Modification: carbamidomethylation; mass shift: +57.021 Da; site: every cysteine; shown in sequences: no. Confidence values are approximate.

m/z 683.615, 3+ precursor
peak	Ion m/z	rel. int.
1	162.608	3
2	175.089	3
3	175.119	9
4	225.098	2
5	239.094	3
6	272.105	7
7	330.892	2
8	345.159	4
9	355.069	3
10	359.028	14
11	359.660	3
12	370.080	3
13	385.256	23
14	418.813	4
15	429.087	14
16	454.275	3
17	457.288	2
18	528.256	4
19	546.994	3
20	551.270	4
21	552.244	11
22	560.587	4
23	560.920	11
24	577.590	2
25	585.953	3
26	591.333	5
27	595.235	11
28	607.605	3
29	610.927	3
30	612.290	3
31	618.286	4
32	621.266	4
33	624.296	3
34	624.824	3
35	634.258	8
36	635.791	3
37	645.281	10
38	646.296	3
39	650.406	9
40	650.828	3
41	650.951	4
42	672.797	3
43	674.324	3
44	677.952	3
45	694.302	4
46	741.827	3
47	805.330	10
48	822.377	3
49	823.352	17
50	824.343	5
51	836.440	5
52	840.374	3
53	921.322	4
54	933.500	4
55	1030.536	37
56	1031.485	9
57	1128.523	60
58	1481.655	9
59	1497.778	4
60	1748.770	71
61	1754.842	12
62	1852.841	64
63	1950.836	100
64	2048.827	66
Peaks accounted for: y1+ +R (175.12) | y3+ +PL (385.26) | y4+ +S[+79.9663] (552.24) | y5++ +H (345.16) | y9+ (1031.49) | y10+ +P (1128.52) | y12++ +SE (672.80) | y13+ +H (1481.66) | y15++ +PT (840.37) | y15+++ (560.59) | b3+ +MAS[+79.9663] (370.08) | b8+ (921.32) | y4-H3PO4+ (454.28) | y5-H3PO4+ (591.33) | y8-H3PO4+ (836.44) | y9-H3PO4+ (933.50) | y10-H3PO4+ (1030.54) | y16-H3PO4+ (1748.77) | b3-H3PO4+ (272.11) | b7-H3PO4+ (694.30) | b8-H3PO4+ (823.35) | a2+ (175.09) | prec-H3PO4+++ (650.95) | prec-NH3+++ (677.95) | prec+ (2048.83) | int. HS (225.10)
Top candidate: MAS[+79.9663]PTHSEPPSASHS[+79.9663]PLR
Reliability: high, 99%
Other contenders: none
Calculated mass: 2047.8224 Da; Matched intensity: 51%

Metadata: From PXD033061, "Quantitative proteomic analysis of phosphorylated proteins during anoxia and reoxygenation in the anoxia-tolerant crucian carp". The sample under study is from Carassius carassius. Recorded for this sample: material: brain; extract: phosphopeptides (TiO2 enrichment). Enzyme: trypsin. MS instrument: Q Exactive.